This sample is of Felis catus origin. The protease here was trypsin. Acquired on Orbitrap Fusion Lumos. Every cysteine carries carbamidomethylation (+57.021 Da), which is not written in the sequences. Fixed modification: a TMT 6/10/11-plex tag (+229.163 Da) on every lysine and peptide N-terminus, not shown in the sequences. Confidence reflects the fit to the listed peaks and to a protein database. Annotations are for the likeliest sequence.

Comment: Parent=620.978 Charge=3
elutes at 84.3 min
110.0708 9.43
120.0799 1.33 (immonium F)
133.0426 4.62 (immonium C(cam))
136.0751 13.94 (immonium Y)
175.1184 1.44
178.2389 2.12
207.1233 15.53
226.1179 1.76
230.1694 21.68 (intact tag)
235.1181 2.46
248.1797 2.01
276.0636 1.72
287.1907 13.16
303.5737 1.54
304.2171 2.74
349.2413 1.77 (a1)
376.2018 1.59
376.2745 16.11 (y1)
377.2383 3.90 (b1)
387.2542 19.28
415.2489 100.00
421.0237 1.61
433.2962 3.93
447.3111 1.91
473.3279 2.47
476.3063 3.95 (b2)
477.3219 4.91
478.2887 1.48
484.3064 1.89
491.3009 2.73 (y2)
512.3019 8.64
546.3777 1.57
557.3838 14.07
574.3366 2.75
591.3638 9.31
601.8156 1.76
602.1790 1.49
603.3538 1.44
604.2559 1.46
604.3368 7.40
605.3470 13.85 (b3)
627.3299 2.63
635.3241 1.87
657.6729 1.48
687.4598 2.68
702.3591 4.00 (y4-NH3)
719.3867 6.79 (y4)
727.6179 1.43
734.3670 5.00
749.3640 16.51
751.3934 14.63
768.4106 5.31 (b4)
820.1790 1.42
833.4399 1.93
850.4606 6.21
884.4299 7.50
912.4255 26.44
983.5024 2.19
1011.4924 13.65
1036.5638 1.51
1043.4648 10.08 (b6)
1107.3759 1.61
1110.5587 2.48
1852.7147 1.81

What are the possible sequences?
FVEYCDVNNDK
Confidence in the match: 99%
Looks chimeric with: FEEGGYVVCNTK, 3+, precursor 620.99. Ions: y2 477.3219, y3 591.3638, b3 635.3241, b5 749.3640, y4 751.3934, y5 850.4606, b6 912.4255, b7 1011.4924, b8 1110.5587